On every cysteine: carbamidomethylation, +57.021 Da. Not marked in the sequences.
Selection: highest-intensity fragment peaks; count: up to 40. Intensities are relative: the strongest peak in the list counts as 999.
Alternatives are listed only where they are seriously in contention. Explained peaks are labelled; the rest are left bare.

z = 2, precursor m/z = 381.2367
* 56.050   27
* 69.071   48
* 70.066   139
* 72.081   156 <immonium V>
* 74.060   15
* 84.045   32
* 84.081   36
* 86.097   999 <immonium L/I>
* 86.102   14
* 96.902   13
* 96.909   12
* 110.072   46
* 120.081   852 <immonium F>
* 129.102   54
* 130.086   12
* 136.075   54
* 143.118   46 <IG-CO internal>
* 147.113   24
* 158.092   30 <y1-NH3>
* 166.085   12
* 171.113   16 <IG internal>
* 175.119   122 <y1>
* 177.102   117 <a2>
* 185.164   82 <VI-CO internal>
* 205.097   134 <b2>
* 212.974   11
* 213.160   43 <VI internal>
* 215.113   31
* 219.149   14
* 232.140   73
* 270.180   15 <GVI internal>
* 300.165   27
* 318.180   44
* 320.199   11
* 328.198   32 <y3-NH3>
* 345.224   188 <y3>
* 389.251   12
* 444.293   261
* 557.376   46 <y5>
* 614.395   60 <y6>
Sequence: FGVIGIR (moderate) or FGIVGIR (very weak)
Neutral mass: 760.459 Da

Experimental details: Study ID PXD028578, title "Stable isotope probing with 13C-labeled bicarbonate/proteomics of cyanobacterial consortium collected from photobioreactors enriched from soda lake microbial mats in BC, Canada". The sample: organism: cyanobacterial consortium (Candidatus Phormidium alkaliphilum with heterotrophic bacteria); material: cell pellet; treatment: 13C-bicarbonate (2% 13C); setting: stirred photobioreactor, 16:8 h light:dark. The proteins were cleaved with trypsin. Measured on Q Exactive (HCD).